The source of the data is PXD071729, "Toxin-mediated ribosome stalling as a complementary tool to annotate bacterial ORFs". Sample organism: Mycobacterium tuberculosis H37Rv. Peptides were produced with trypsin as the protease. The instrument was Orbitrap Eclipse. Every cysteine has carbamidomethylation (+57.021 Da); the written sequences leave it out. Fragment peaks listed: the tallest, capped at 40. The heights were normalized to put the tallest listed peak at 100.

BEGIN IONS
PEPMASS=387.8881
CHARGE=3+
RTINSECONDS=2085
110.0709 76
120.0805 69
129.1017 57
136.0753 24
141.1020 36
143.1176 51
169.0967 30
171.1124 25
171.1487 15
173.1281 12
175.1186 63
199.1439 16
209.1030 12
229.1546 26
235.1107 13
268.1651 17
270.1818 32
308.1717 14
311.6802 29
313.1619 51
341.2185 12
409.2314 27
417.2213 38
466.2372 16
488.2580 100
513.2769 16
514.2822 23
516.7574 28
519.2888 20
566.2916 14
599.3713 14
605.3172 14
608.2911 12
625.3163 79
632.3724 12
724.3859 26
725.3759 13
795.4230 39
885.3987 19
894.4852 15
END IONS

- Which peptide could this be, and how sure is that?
  PAVVAVHAGNAR
Match probability: 99%

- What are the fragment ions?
  y5 488.2580, y6 625.3163, Imm-H 110.0709, y1 175.1186, internal AV-CO 143.1176, y6 2+ 313.1619, y8 795.4230, y4 417.2213, a2 141.1020, internal AVV 270.1818, b2 169.0967, y7 724.3859, internal AV 171.1124, b3 268.1651, internal VV 199.1439, y9 894.4852, internal VV-CO 171.1487, internal AVH 308.1717, internal HA 209.1030, internal AVVA 341.2185, y6-NH3 608.2911

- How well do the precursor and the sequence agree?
  That is an error of +0.9 ppm, since the calculated m/z is 387.8878.

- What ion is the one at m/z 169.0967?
  The peak at m/z 169.0967 comes from b2, that is, the first 2 residues (PA), charge 1+.

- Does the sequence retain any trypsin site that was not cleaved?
  The peptide contains none.